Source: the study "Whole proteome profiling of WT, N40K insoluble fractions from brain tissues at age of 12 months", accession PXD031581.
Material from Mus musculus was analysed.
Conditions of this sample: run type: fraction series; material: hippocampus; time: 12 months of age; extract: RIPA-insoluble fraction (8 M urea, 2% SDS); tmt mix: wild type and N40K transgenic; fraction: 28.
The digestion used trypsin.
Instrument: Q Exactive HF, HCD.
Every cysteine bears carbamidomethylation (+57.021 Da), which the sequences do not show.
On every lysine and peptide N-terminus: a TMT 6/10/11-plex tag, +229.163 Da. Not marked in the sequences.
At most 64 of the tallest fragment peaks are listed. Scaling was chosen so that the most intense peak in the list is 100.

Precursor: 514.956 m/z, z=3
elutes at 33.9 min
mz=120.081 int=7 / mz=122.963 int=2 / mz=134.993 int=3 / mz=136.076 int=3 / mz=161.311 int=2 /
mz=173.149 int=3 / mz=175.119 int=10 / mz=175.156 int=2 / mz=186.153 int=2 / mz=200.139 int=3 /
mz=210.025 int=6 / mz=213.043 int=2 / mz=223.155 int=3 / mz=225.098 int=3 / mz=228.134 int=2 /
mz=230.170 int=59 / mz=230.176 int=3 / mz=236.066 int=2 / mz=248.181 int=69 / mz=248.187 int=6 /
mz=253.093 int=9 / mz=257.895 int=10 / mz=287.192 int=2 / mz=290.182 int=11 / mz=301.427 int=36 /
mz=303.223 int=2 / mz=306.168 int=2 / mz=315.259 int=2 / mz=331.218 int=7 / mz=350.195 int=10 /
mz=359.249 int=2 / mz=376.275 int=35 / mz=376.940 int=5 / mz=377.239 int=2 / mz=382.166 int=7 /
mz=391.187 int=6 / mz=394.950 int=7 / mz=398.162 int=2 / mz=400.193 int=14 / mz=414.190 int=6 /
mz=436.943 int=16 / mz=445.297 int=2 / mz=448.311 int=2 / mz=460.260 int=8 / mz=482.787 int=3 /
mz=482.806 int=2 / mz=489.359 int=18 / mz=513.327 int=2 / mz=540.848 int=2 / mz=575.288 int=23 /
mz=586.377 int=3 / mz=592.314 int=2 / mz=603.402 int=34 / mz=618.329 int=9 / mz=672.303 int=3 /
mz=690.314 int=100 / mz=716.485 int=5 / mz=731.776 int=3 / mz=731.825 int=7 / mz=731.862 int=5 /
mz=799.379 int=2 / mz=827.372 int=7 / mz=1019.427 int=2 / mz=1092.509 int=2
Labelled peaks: 376.28 [y1], 489.36 [y2], 603.40 [y3], 716.49 [y4], 331.22 [b1], 460.26 [b2], 575.29 [b3], 690.31 [b4], 827.37 [b5], 414.19 [b5++], 359.25 [y1-NH3], 586.38 [y3-NH3], 672.30 [b4-H2O], 303.22 [a1], 799.38 [a5], 200.14 [internal IN-CO], 225.10 [internal DH-CO], 228.13 [internal IN], 253.09 [internal DH], 230.17 [cleaved tag]
Candidate: TEN(deam)DHINLK
Certainty: almost certain
Modifications: deamidation on N3 | Calculated monoisotopic mass: 1541.8455 Da | Share of listed intensity explained: 53% | Bond coverage: 8 of 8 | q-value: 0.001